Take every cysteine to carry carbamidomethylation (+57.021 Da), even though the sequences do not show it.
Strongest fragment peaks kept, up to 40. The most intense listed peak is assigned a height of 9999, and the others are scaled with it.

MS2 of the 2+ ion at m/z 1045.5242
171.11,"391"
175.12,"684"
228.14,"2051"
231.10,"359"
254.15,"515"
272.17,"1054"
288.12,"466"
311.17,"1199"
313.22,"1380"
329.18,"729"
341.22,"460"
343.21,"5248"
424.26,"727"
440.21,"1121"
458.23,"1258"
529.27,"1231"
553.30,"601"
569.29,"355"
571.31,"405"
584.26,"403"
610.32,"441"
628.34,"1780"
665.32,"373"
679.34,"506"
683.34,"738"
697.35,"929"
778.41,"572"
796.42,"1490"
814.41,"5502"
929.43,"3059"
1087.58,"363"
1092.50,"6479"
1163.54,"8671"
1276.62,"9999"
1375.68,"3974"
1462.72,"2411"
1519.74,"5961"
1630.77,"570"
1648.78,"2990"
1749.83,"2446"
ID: IGGLTEGSVLAYDGEVADAPR [0.99]
Calculated monoisotopic mass: 2089.0328 Da; Cleavages seen: 15 of 20; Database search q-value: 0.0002; Species: Streptomyces rimosus; Neutral mass: 2089.034 Da
Ion assignments: 1163.54 [y11]; 1092.50 [y10]; 1519.74 [y15]; 814.41 [y8]; 343.21 [y3]; 1375.68 [y13]; 929.43 [y9]; 1648.78 [y16]; 1749.83 [y17]; 1462.72 [b15]; 228.14 [b3]; 628.34 [y6]; 796.42 [b9-H2O]; 313.22 [a4]; 529.27 [y5]; 272.17 [y2]; 697.35 [b8-H2O]; 329.18 [internal GGLT]; 424.26 [b5-H2O]; 175.12 [y1]; 553.30 [b6-H2O]; 1630.77 [y16-H2O]; 679.34 [y13-H2O²⁺]; 288.12 [internal TEG]; 341.22 [b4]; 610.32 [b7-H2O]; 571.31 [b6]; 171.11 [b2]; 231.10 [internal TE]

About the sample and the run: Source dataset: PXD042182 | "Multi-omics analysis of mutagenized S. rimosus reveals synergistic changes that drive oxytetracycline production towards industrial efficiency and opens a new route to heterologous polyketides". Taxon: Streptomyces rimosus subsp. rimosus. The proteins had been digested by trypsin. The instrument used was Q Exactive HF. These are deconvoluted peaks, so an ion of higher charge, the precursor included, can appear at its 1+ m/z.